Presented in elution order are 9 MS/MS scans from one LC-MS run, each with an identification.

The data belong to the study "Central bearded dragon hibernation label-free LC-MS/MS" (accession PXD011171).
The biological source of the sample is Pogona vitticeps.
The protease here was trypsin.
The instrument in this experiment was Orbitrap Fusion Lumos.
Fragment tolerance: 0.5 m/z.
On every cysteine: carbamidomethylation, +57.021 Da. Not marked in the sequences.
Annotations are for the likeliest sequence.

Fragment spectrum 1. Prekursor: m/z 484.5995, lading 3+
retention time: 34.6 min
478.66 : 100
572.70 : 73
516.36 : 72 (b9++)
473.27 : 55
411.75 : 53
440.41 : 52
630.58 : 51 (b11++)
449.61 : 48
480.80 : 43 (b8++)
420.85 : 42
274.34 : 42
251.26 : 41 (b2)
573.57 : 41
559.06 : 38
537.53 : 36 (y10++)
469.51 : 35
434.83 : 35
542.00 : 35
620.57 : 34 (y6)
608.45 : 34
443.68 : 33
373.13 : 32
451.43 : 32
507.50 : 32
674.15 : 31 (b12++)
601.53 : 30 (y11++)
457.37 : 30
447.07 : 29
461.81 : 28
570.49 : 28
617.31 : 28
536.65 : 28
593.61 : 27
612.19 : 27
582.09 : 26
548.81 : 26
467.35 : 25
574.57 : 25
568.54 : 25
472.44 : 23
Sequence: HLKPVEQKAIDSS
Confidence: almost certain, 99%
Could also be: nothing close
Precursor error: -0.9 ppm; Observed mass: 1450.777 Da

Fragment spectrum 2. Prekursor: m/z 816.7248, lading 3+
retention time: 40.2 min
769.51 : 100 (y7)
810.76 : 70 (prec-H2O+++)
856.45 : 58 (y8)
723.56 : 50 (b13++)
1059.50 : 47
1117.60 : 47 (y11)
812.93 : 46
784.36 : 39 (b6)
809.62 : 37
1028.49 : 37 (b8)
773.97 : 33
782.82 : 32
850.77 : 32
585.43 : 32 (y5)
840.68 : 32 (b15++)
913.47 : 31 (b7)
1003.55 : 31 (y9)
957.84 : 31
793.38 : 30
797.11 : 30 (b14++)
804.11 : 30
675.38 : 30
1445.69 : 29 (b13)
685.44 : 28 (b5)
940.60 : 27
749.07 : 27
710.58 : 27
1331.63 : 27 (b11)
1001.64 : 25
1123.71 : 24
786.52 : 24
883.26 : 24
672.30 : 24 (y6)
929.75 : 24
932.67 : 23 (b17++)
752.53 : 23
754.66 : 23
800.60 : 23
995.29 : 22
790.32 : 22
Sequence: LRHDYVEDSSEGGFSPSPGRQK
Confidence: highly likely, 90%
Could also be: nothing close
Precursor error: +2.5 ppm; Observed mass: 2447.153 Da

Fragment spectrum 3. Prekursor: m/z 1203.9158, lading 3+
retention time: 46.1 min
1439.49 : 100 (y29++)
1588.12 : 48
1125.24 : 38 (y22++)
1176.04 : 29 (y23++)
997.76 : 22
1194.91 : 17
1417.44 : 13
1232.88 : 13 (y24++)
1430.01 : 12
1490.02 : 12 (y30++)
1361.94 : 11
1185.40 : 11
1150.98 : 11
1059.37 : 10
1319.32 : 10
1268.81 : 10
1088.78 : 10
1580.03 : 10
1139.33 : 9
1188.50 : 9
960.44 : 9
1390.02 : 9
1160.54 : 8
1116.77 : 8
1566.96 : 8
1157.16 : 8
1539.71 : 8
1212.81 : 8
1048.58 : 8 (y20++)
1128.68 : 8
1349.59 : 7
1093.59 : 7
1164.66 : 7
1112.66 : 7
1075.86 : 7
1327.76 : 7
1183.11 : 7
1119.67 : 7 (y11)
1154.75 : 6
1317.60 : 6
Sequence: SGTSTPTTPGSTAITPGTPPSYSSRTPGTPGTPSYSR
Confidence: highly likely, 90%
Could also be: nothing close
Precursor error: +0.7 ppm; Observed mass: 3608.726 Da

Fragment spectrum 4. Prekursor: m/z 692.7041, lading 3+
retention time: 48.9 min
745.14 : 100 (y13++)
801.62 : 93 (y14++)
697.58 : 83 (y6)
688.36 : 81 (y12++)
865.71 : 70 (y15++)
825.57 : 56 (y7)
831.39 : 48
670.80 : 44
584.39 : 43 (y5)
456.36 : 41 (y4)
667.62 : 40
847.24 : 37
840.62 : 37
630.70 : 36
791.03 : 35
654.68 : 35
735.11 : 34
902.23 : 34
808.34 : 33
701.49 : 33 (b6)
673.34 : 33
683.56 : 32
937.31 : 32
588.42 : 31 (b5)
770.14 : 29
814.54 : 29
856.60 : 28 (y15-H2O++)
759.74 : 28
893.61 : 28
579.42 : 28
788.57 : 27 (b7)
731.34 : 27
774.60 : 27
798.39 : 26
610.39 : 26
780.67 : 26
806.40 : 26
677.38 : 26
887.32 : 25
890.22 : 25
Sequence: DACKIISADNYKIQPAIR
Confidence: almost certain, 99%
Could also be: nothing close
Precursor error: +3.4 ppm; Observed mass: 2075.090 Da

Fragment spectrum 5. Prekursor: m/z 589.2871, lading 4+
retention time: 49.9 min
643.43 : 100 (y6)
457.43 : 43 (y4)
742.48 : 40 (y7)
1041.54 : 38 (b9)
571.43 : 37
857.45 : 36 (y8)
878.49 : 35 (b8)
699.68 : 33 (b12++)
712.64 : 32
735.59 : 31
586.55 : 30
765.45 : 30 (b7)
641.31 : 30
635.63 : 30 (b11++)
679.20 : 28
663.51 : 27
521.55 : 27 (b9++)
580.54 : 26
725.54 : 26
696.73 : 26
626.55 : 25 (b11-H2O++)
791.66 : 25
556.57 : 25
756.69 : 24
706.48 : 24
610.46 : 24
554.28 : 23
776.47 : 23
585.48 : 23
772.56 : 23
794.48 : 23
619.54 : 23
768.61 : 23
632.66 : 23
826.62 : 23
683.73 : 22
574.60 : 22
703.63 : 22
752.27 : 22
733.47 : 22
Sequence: KHPDADTLYVEEVDVGEANPR
Confidence: almost certain, 99%
Could also be: nothing close
Precursor error: +0.3 ppm; Observed mass: 2353.119 Da

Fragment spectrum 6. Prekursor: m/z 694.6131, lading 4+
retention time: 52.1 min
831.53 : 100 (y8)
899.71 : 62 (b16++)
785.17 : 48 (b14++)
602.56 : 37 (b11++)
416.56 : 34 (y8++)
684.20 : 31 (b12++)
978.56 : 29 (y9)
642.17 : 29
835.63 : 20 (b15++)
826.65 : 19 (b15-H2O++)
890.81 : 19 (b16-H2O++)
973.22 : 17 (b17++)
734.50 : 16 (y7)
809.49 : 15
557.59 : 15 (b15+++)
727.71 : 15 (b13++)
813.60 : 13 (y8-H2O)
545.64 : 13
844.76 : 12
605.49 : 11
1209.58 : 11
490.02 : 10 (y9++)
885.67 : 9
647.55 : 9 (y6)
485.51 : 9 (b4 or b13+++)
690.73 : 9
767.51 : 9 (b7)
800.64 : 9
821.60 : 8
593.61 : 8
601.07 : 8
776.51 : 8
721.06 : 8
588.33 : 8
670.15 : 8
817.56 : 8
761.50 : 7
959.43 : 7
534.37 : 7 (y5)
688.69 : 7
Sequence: TRKVPQGPPEIYSDTQFPSLQSTAK
Confidence: almost certain, 99%
Could also be: nothing close
Precursor error: -0.2 ppm; Observed mass: 2774.423 Da

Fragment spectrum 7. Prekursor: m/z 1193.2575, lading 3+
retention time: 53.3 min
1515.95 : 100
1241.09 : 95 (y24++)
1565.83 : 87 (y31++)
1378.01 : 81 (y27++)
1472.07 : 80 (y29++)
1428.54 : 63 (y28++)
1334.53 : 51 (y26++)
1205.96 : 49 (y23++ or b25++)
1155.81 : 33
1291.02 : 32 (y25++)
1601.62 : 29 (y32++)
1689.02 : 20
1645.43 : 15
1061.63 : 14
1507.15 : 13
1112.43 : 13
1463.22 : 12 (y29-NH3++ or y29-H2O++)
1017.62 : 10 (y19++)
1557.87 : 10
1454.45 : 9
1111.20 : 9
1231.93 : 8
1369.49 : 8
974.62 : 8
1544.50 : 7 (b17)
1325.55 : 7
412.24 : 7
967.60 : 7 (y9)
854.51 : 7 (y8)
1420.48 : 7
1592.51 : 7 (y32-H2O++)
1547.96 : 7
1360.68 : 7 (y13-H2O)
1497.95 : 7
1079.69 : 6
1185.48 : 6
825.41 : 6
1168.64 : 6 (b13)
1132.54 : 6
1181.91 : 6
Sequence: TTSSATSSTSSVATSTSSGQLNRPNSIIGITSAYSR
Confidence: highly likely, 90%
Could also be: nothing close
Precursor error: +0.1 ppm; Observed mass: 3576.751 Da

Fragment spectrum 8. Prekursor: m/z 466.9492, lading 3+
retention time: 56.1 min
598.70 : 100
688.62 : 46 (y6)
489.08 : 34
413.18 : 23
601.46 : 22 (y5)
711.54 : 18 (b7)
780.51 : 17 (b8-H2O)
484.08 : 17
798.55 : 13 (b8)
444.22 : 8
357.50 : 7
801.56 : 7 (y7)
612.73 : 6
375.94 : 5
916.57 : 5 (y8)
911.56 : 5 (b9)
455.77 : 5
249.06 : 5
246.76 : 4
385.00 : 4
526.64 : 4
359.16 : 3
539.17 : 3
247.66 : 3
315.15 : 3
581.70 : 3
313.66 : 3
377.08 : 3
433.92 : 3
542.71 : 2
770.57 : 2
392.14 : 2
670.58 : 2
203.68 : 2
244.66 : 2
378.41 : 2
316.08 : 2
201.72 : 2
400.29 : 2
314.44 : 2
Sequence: RGVVADLSLIEVK
Confidence: almost certain, 99%
Could also be: nothing close
Precursor error: +1.1 ppm; Observed mass: 1397.826 Da

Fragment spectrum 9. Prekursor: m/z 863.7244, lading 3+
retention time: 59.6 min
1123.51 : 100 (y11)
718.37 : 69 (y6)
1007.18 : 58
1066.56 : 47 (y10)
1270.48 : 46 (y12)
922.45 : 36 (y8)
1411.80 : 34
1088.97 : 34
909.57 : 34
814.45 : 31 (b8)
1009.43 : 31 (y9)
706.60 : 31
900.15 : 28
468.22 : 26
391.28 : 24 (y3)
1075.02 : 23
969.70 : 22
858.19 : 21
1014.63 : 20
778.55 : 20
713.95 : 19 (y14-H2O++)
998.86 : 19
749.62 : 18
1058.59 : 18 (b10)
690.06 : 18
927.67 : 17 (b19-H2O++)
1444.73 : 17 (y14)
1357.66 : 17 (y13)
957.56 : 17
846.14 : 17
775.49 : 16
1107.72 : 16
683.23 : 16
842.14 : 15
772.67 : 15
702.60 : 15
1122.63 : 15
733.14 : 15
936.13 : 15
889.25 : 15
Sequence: MSKPPASDPFSSSFGGSGFPDDPFK
Confidence: highly likely, 90%
Could also be: nothing close
Precursor error: -0.6 ppm; Observed mass: 2588.151 Da